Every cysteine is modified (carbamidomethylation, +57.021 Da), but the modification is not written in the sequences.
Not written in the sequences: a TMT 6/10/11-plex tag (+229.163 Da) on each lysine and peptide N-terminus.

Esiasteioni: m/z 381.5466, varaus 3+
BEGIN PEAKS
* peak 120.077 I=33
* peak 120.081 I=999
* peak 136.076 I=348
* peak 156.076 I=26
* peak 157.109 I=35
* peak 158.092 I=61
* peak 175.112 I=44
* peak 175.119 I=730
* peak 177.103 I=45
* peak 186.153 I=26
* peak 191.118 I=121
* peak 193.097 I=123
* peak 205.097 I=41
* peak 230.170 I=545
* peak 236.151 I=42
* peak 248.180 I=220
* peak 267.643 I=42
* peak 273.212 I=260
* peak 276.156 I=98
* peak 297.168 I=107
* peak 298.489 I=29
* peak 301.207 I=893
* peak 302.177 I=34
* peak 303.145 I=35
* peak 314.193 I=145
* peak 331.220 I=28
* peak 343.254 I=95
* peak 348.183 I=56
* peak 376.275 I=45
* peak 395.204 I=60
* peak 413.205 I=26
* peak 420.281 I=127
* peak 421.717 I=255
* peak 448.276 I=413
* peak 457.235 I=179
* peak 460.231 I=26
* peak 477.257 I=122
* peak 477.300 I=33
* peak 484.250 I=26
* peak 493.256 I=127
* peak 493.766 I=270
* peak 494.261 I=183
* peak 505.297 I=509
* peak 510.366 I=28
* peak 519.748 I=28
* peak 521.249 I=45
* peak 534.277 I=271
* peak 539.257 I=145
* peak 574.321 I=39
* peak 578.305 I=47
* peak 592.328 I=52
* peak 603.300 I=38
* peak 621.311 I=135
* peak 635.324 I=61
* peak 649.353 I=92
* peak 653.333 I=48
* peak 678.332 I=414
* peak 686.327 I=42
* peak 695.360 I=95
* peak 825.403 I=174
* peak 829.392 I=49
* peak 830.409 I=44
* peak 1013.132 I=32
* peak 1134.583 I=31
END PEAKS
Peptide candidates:
1) AFGSGYRR 99%
Mods: only the fixed ones
Calculated mass: 1141.6195 Da
Backbone bonds with an ion: 7 of 7
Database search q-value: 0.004
Protein's organism: Homo sapiens
Peak identities: immonium F 120.081, immonium Y 136.076, y1-H2O 157.109, y1-NH3 158.092, y1 175.119, internal FG-CO 177.103, internal FG 205.097, tag ion 230.170, y4-NH3(2+) 267.643, a1 273.212, y4(2+) 276.156, b1 301.207, y2-NH3 314.193, y2 331.220, y6(2+) 348.183, y7-NH3(2+) 413.205, a2 420.281, y7(2+) 421.717, b2 448.276, y3-NH3 477.257, a3 477.300, b3 505.297, y4-NH3 534.277, b4-H2O 574.321, b4 592.328, y5-NH3 621.311, b5 649.353, y6-NH3 678.332, y6 695.360, y7-NH3 825.403

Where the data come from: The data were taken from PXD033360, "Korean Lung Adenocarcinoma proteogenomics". Species: Homo sapiens. Recorded for this sample: material: lung tissue; clinical group: never-smoker lung adenocarcinoma without EGFR or ALK alteration; extract: tryptic peptides, high-pH reversed-phase fraction, global proteome; fraction: 5. Protease for the digest: trypsin. Data were collected with HCD fragmentation on Q Exactive.